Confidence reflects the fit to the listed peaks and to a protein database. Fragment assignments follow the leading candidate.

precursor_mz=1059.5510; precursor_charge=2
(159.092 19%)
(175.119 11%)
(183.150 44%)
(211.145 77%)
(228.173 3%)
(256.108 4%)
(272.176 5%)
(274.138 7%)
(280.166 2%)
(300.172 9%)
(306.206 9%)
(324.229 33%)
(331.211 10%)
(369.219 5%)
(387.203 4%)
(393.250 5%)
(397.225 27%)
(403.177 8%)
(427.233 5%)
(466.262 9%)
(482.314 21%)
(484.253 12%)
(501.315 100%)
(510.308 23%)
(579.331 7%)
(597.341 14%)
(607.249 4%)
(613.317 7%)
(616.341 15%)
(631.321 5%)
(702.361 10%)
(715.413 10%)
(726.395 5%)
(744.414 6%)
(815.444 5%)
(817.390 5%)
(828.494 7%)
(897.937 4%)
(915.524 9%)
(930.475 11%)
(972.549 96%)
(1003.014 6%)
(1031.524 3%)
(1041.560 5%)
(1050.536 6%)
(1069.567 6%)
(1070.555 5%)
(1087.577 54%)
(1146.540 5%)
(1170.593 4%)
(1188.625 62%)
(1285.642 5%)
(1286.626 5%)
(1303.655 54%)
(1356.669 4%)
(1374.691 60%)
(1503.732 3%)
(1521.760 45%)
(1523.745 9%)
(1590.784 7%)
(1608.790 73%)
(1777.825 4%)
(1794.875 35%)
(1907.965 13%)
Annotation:
ion	m/z
imm. W	159.092
y1	175.119
a2	183.150
b2	211.145
internal IW-CO	272.176
internal IW	300.172
b3	324.229
y3	331.211
internal IWS	387.203
internal PIW	397.225
a4	482.314
internal PIWS	484.253
y5	501.315
b4	510.308
b5-H2O	579.331
b5	597.341
y6	616.341
internal PIWSF	631.321
internal PIWSFA	702.361
y7	715.413
b6-H2O	726.395
b6	744.414
b7	815.444
y8	828.494
y17(2+)	897.937
y9	915.524
b8	930.475
y10	972.549
y19(2+)	1003.014
b9	1031.524
parent-H2O(2+)	1050.536
y11-H2O	1069.567
y11-NH3	1070.555
y11	1087.577
b10	1146.540
y12	1188.625
y13-H2O	1285.642
y13-NH3	1286.626
y13	1303.655
y14-H2O	1356.669
y14	1374.691
y15	1521.760
y16-H2O	1590.784
y16	1608.790
y17	1794.875
y18	1907.965
Top candidate: LPIWSFADTN[Deamidated]GSLVDGLGVR [99%]
Chemical formula: C96H148N24O30
Precursor error: +3.8 ppm
Measured neutral mass: 2117.087 Da
Residues the ladder does not order: G16-L17, G18-V19

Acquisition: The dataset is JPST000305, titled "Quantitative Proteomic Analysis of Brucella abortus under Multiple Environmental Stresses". This sample is of Brucella abortus origin. Conditions of this sample: strain: 104-M; material: cells. Peptides were produced with trypsin as the protease. Source instrument: Q Exactive.